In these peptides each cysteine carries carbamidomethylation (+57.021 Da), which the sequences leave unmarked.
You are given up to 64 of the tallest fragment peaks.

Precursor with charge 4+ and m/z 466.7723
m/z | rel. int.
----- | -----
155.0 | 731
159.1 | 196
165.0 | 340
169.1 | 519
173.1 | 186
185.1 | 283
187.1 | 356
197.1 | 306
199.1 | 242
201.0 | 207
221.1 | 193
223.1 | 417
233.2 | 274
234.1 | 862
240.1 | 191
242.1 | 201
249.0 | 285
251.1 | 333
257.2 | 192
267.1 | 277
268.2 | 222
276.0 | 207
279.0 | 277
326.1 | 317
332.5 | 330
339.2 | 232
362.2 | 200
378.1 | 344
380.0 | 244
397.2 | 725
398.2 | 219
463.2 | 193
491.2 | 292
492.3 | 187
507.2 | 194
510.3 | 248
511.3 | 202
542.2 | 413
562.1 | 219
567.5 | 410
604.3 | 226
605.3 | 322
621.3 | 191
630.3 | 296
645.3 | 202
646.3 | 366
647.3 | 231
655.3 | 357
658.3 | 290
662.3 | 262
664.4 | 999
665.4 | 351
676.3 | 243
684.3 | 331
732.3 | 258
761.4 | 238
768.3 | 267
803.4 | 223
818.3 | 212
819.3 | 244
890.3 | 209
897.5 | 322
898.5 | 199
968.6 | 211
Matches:
* FQEHIIQAPK[+8.0142]PVEAIK[+8.0142] (0.99)
Elemental formula: C74[13C]12H138N18[15N]4O23 | Theoretical neutral mass: 1863.0589 Da | Mass error: +0.6 ppm | Matched intensity: 29% | Bonds covered: 11 of 15 | Protein: Cysteine and histidine-rich domain-containing protein 1 (CHORDC1, Q9UHD1)
Assigned peaks: y1 at 155.0, y2 at 268.2, b2 at 276.0, y3 at 339.2, b4 at 542.2, y5 at 567.5, y11(2+) at 605.3, b5 at 655.3, y12(2+) at 662.3, y6 at 664.4, y6 13C at 665.4, b6 at 768.3, y8 at 897.5, y8 13C at 898.5, y9 at 968.6

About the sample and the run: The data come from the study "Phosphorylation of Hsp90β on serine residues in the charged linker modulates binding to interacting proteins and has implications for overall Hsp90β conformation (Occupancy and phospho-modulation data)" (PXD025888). Species sampled: Homo sapiens. Instrument: Orbitrap Fusion. Fragment masses are of low resolution, good to about 0.5 m/z.